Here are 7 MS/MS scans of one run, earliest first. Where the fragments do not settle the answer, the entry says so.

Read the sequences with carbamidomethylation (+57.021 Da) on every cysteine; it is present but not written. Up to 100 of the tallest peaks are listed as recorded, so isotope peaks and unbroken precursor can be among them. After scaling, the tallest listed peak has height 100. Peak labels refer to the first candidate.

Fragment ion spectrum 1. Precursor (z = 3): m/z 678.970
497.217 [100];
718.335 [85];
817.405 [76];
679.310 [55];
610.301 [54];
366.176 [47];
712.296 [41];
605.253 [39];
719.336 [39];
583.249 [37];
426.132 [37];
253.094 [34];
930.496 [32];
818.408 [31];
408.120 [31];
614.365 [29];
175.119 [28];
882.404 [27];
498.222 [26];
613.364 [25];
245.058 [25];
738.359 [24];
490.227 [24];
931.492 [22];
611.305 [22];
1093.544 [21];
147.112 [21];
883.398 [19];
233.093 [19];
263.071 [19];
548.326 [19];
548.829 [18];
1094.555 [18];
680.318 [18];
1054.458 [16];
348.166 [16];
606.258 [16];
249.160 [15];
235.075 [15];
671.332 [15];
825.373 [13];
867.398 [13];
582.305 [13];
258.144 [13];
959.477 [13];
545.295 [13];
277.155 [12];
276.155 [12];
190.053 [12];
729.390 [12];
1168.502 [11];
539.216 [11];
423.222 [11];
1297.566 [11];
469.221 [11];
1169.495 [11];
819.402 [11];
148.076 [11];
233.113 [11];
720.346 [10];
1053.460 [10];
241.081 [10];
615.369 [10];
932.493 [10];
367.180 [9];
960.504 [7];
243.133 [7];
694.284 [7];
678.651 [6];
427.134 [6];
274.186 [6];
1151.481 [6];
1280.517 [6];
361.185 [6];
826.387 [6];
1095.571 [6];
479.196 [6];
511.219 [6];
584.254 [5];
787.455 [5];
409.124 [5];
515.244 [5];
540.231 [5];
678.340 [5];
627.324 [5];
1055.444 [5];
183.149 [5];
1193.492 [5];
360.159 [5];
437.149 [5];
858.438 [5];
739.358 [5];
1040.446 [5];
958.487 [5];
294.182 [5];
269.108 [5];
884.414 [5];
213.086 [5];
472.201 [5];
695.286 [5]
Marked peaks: 147.11 y_1 +K; 276.16 y_2 +E; 423.22 y_3 +F; 583.25 y_4 +C; 712.30 y_5 +E; 825.37 y_6 +L; 882.40 y_7 +G; 1054.46 y_9 +GN[+0.9840]; 1168.50 y_10 +N; 253.09 b_2 +HD; 366.18 b_3 +I; 497.22 b_4 +M; 610.30 b_5 +I; 738.36 b_6 +Q; 867.40 b_7 +E; 258.14 y_2-H2O; 694.28 y_5-H2O; 1151.48 y_10-NH3; 1280.52 y_11-NH3; 348.17 b_3-H2O; 511.22 b_9-NH3++; 1193.49 b_11-NH3; 469.22 a_4; 582.31 a_5; 360.16 int. DIM; 437.15 int. ECF; 367.18 b_3 iso1; 498.22 b_4 iso1; 584.25 y_4 iso1; 611.31 b_5 iso1; 695.29 y_5-H2O iso1; 739.36 b_6 iso1
Candidate: HDIMIQENGN[+0.9840]GLECFEK
Confidence in the match: 50%
Not ruled out: HDIMIQEN[+0.9840]GNGLECFEK [45%]
Localization is not certain.

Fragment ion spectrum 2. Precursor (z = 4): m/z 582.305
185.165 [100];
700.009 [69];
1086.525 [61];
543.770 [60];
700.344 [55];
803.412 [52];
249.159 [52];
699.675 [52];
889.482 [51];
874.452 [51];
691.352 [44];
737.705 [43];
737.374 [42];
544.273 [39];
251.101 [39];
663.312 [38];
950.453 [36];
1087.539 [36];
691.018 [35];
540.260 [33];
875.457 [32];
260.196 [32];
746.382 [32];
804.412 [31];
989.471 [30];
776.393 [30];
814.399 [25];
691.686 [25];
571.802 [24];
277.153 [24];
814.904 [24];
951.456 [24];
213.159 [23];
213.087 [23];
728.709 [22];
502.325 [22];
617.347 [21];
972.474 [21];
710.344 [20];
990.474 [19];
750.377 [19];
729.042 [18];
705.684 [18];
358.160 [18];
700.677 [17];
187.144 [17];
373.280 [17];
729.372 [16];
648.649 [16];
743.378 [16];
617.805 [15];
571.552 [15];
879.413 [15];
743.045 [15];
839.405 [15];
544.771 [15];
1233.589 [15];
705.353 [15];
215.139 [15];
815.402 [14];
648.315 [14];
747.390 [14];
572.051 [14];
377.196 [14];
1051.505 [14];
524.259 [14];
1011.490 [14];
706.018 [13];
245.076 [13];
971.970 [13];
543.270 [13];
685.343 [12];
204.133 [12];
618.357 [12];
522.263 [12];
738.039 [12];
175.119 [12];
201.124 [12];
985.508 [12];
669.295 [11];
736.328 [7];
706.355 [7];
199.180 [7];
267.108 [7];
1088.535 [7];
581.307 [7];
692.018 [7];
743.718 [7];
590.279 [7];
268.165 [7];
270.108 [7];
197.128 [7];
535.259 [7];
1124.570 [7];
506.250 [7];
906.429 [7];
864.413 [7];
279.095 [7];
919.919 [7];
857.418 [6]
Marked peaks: 260.20 y_2 +LK; 373.28 y_3 +L; 187.14 y_3++; 502.33 y_4 +E; 617.35 y_5 +D; 746.38 y_6 +E; 803.41 y_7 +G; 874.45 y_8 +A; 989.47 y_9 +D; 1086.53 y_10 +P; 543.77 y_10++; 1233.59 y_11 +F; 814.40 y_14++ +HEK; 543.27 y_14+++; 971.97 y_17++ +DSL; 648.32 y_17+++; 691.02 y_18+++ +K; 728.71 y_19+++ +L; 857.42 y_8-NH3; 535.26 y_10-NH3++; 358.16 int. DEL; 544.27 y_10++ iso1; 544.77 y_10++ iso2; 648.65 y_17+++ iso1; 691.35 y_18+++ iso1; 691.69 y_18+++ iso2; 692.02 y_18+++ iso3; 729.04 y_19+++ iso1; 729.37 y_19+++ iso2; 747.39 y_6 iso1; 804.41 y_7 iso1; 814.90 y_14++ iso1; 815.40 y_14++ iso2; 875.46 y_8 iso1; 972.47 y_17++ iso1; 990.47 y_9 iso1
Candidate: [+43.0058]-VLKDSLHEKFPDAGEDELLK
Confidence in the match: 98%

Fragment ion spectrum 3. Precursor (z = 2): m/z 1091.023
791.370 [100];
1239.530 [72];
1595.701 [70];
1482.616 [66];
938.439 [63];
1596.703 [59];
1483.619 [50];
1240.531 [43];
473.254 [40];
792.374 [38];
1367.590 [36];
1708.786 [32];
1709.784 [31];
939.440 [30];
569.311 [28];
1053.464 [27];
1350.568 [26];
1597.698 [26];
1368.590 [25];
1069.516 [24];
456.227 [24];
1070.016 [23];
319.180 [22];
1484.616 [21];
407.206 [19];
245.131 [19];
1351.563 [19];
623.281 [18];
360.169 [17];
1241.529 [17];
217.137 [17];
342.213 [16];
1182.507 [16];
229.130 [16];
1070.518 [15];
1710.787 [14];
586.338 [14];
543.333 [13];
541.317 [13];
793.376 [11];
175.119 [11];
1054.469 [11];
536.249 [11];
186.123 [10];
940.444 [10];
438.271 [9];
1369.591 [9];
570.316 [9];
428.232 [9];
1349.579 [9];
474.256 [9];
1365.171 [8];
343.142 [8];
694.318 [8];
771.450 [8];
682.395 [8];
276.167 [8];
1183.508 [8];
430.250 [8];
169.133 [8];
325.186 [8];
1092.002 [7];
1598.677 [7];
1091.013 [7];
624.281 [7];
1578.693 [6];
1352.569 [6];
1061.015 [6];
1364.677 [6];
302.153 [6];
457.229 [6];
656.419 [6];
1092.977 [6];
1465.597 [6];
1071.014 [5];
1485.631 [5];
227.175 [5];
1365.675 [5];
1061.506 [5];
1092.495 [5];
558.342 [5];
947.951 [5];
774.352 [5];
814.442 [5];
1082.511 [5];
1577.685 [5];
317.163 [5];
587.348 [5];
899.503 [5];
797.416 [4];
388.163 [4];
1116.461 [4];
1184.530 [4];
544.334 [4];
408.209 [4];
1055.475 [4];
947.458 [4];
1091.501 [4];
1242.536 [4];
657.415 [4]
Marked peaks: 175.12 y_1 +R; 276.17 y_2 +T; 407.21 y_3 +M; 536.25 y_4 +E; 623.28 y_5 +S; 694.32 y_6 +A; 791.37 y_7 +P; 938.44 y_8 +F; 1053.46 y_9 +D; 1182.51 y_10 +E; 1239.53 y_11 +G; 1367.59 y_12 +Q; 1482.62 y_13 +D; 1595.70 y_14 +L; 1708.79 y_15 +I; 947.46 y_17++ +GK; 473.25 b_4; 586.34 b_5 +I; 814.44 b_7 +LD; 1349.58 y_12-H2O; 1350.57 y_12-NH3; 1465.60 y_13-NH3; 1577.69 y_14-H2O; 456.23 b_4-NH3; 569.31 b_5-NH3; 682.40 b_6-NH3; 797.42 b_7-NH3; 317.16 a_3; 558.34 a_5; 1082.51 prec-NH3++; 1091.01 prec++; 186.12 int. GK; 227.18 int. IL; 430.25 int. MGKI; 408.21 y_3 iso1; 457.23 b_4-NH3 iso1; 474.26 b_4 iso1; 570.32 b_5-NH3 iso1; 624.28 y_5 iso1; 792.37 y_7 iso1; 793.38 y_7 iso2; 939.44 y_8 iso1; 940.44 y_8 iso2; 1054.47 y_9 iso1; 1055.48 y_9 iso2; 1183.51 y_10 iso1; 1240.53 y_11 iso1; 1241.53 y_11 iso2; 1242.54 y_11 iso3; 1351.56 y_12-NH3 iso1; 1352.57 y_12-NH3 iso2; 1368.59 y_12 iso1; 1369.59 y_12 iso2; 1483.62 y_13 iso1; 1484.62 y_13 iso2; 1485.63 y_13 iso3; 1578.69 y_14-H2O iso1; 1596.70 y_14 iso1; 1597.70 y_14 iso2; 1709.78 y_15 iso1; 1710.79 y_15 iso2
Candidate: [+43.0058]-IMGKILDQGEDFPASEMTR
Confidence in the match: 90%
Not ruled out: IMGK[+43.0058]ILDQGEDFPASEMTR [10%]
Localization is not certain.

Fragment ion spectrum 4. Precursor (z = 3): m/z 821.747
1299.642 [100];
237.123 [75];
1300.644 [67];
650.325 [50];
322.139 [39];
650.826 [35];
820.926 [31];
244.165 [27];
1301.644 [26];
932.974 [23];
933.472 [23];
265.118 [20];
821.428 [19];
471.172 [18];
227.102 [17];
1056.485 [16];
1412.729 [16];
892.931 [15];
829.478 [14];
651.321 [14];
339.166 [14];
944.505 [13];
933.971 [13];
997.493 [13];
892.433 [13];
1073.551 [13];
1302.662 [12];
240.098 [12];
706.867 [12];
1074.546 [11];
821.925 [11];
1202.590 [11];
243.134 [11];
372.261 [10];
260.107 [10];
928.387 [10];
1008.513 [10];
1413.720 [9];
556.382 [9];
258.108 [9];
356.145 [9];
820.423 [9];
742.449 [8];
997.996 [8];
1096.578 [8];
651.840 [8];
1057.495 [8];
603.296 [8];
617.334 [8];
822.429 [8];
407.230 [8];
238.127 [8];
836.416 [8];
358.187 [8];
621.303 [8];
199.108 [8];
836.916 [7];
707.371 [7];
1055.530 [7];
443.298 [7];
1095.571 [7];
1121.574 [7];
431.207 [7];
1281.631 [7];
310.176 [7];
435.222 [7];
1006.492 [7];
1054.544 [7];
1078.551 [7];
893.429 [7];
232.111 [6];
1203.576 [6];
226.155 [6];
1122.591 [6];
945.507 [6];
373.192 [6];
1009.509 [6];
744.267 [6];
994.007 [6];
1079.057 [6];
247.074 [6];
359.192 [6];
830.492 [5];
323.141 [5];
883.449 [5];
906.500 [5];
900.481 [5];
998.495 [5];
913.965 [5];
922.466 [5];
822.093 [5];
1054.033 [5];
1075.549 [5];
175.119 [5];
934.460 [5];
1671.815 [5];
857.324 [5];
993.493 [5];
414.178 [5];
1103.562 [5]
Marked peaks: 244.17 y_2 +PK; 372.26 y_3 +K; 443.30 y_4 +A; 556.38 y_5 +L; 742.45 y_7 +GE; 829.48 y_8 +S; 944.51 y_9 +D; 1073.55 y_10 +E; 1202.59 y_11 +E; 1299.64 y_12 +P; 650.33 y_12++; 1412.73 y_13 +L; 706.87 y_13++; 1671.82 y_15 +CV; 836.42 y_15++; 265.12 b_2 +TY; 322.14 b_3 +G; 435.22 b_4 +L; 621.30 b_5 +W; 226.16 y_2-H2O; 1055.53 y_10-H2O; 1281.63 y_12-H2O; 1006.49 y_17-NH3++; 603.30 b_5-H2O; 237.12 a_2; 407.23 a_4; 199.11 int. PE-CO; 227.10 int. PE; 232.11 int. CV-CO; 243.13 int. EL; 260.11 int. CV; 356.15 int. PEE; 358.19 int. WK[+43.0058]; 373.19 int. CVL; 431.21 int. K[+43.0058]CV; 471.17 int. PEED; 238.13 a_2 iso1; 323.14 b_3 iso1; 650.83 y_12++ iso1; 707.37 y_13++ iso1; 836.92 y_15++ iso1; 945.51 y_9 iso1; 1074.55 y_10 iso1; 1075.55 y_10 iso2; 1300.64 y_12 iso1; 1301.64 y_12 iso2
Candidate: TYGLWK[+43.0058]CVLPEEDSGELAKPK
Confidence in the match: 95%
Not ruled out: [+43.0058]-TYGLWKCVLPEEDSGELAKPK [5%]
Localization is not certain.

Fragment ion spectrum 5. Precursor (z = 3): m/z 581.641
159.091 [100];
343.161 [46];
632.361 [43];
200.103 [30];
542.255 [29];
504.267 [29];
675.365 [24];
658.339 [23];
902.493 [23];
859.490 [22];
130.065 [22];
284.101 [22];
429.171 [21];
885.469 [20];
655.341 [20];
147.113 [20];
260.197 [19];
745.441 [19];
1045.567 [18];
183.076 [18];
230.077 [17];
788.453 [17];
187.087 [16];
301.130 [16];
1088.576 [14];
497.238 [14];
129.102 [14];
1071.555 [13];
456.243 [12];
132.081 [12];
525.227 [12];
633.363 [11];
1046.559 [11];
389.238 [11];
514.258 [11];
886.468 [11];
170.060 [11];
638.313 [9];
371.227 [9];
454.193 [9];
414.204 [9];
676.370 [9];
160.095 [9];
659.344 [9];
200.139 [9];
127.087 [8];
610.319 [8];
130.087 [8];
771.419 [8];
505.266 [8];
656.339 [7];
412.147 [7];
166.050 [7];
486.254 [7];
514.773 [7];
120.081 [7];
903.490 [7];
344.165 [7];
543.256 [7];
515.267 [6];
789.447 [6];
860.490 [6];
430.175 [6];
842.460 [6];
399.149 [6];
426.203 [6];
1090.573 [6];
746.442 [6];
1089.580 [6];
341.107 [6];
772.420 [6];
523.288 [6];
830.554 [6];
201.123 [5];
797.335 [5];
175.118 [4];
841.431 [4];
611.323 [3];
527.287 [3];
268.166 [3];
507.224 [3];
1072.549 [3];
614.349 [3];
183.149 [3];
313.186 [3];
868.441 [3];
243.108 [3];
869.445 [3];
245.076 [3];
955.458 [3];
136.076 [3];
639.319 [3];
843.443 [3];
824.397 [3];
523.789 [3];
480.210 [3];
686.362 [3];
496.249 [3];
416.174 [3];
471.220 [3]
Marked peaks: 147.11 y_1 +K; 260.20 y_2 +L; 389.24 y_3 +E; 504.27 y_4 +D; 675.37 y_5 +K[+43.0058]; 788.45 y_6 +I; 902.49 y_7 +N; 1088.58 y_8 +W; 200.10 b_2 +AQ; 429.17 b_4 +ND; 542.26 b_5 +L; 655.34 b_6 +I; 955.46 b_8 +WN; 129.10 y_1-H2O; 130.09 y_1-NH3; 371.23 y_3-H2O; 486.25 y_4-H2O; 658.34 y_5-NH3; 771.42 y_6-NH3; 885.47 y_7-NH3; 1071.56 y_8-NH3; 183.08 b_2-NH3; 412.15 b_4-NH3; 525.23 b_5-NH3; 638.31 b_6-NH3; 824.40 b_7-NH3; 514.26 a_5; 230.08 int. ND; 243.11 int. QN; 245.08 int. DE; 301.13 int. WN; 343.16 int. NDL; 416.17 int. K[+43.0058]DE; 456.24 int. NDLI; 471.22 int. QNDL; 159.09 imm(W); 160.10 imm(W) iso1; 344.17 int. NDL iso1; 430.18 b_4 iso1; 505.27 y_4 iso1; 543.26 b_5 iso1; 639.32 b_6-NH3 iso1; 656.34 b_6 iso1; 659.34 y_5-NH3 iso1; 676.37 y_5 iso1; 772.42 y_6-NH3 iso1; 886.47 y_7-NH3 iso1; 903.49 y_7 iso1; 1072.55 y_8-NH3 iso1; 1089.58 y_8 iso1
Candidate: AQNDLIWNIK[+43.0058]DELK
Confidence in the match: 99%

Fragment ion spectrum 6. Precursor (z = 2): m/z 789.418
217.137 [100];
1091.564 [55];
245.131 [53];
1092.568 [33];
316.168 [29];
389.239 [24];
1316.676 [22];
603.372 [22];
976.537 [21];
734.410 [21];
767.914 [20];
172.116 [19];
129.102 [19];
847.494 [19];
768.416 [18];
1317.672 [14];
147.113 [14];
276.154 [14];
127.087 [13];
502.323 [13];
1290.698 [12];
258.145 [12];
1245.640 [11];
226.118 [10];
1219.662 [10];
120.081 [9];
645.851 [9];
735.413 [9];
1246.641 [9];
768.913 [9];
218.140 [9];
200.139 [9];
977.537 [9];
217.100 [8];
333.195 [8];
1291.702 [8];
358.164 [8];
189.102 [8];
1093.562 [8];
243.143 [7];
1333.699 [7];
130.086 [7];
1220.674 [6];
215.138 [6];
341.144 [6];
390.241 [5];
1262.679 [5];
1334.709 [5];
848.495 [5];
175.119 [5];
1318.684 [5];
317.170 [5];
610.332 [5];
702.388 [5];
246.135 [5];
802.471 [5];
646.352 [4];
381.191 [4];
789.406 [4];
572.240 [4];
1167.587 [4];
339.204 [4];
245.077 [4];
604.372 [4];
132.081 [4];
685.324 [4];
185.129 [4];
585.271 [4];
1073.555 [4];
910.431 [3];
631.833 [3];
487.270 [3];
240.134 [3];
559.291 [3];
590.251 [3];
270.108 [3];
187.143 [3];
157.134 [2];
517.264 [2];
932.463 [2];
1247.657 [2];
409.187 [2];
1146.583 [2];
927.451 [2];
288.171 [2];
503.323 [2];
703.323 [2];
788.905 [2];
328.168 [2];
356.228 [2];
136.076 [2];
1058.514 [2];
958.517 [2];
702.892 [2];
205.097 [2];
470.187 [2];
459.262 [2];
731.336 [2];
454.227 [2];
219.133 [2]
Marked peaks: 147.11 y_1 +K; 276.15 y_2 +E; 389.24 y_3 +L; 502.32 y_4 +I; 603.37 y_5 +T; 734.41 y_6 +M; 847.49 y_7 +L; 976.54 y_8 +E; 1091.56 y_9 +D; 1219.66 y_10 +K; 610.33 y_10++; 1290.70 y_11 +A; 645.85 y_11++; 702.39 y_12++ +L; 487.27 b_4; 731.34 b_6 +DE; 129.10 y_1-H2O; 130.09 y_1-NH3; 258.15 y_2-H2O; 958.52 y_8-H2O; 1073.56 y_9-H2O; 585.27 b_5-NH3; 459.26 int. LMTI; 390.24 y_3 iso1; 503.32 y_4 iso1; 604.37 y_5 iso1; 646.35 y_11++ iso1; 702.89 y_12++ iso1; 735.41 y_6 iso1; 848.50 y_7 iso1; 977.54 y_8 iso1; 1092.57 y_9 iso1; 1093.56 y_9 iso2; 1220.67 y_10 iso1; 1291.70 y_11 iso1
Candidate: [+43.0058]-MLAKDELMTILEK
Confidence in the match: 80%
Not ruled out: MLAK[+43.0058]DELMTILEK [20%]
Localization is not certain.

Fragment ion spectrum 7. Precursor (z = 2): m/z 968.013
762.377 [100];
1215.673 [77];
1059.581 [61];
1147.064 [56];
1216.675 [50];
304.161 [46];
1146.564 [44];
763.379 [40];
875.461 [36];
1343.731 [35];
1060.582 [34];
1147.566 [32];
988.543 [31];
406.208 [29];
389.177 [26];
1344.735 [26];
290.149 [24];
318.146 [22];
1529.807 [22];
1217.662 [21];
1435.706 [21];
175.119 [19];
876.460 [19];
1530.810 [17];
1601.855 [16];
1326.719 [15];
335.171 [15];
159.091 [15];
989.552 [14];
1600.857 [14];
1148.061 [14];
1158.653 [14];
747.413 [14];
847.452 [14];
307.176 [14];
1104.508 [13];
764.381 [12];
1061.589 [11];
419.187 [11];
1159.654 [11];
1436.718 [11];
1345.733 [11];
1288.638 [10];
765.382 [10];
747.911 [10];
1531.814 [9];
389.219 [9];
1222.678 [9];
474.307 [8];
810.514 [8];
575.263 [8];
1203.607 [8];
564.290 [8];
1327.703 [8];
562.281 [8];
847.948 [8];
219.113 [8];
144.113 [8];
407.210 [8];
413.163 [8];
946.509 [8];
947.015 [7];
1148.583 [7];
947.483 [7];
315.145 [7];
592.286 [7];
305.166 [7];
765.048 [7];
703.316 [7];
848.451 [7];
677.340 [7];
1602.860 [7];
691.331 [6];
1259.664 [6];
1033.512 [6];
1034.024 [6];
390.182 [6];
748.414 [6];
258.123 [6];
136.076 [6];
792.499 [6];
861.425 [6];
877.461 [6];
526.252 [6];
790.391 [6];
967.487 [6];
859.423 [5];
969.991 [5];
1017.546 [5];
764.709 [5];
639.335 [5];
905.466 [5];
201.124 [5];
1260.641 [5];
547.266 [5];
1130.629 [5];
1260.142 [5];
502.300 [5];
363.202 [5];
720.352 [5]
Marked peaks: 175.12 y_1 +R; 304.16 y_2 +E; 419.19 y_3 +D; 762.38 y_6 +PFV; 875.46 y_7 +L; 988.54 y_8 +L; 1059.58 y_9 +A; 1158.65 y_10 +V; 1215.67 y_11 +G; 1343.73 y_12 +Q; 1529.81 y_13 +W; 1600.86 y_14 +A; 335.17 b_2 +[+43.0058]-KY; 406.21 b_3 +A; 592.29 b_4 +W; 720.35 b_5 +Q; 318.15 b_2-NH3; 575.26 b_4-NH3; 703.32 b_5-NH3; 144.11 a_1; 307.18 a_2; 564.29 a_4; 258.12 int. AW; 315.15 int. WQ; 136.08 imm(Y); 159.09 imm(W); 305.17 y_2 iso1; 407.21 b_3 iso1; 763.38 y_6 iso1; 764.38 y_6 iso2; 765.38 y_6 iso3; 876.46 y_7 iso1; 877.46 y_7 iso2; 989.55 y_8 iso1; 1060.58 y_9 iso1; 1061.59 y_9 iso2; 1159.65 y_10 iso1; 1216.68 y_11 iso1; 1344.74 y_12 iso1; 1345.73 y_12 iso2; 1530.81 y_13 iso1; 1531.81 y_13 iso2; 1601.86 y_14 iso1; 1602.86 y_14 iso2
Candidate: [+43.0058]-KYAWQGVALLPFVDER
Confidence in the match: 98%

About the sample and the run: Sample species: Homo sapiens. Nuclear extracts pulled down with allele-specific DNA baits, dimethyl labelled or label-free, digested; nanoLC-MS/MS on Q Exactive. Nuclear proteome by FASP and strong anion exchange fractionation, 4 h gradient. Sample conditions: strain: LoVo. Enzyme: trypsin. Note that fragmentation was by HCD.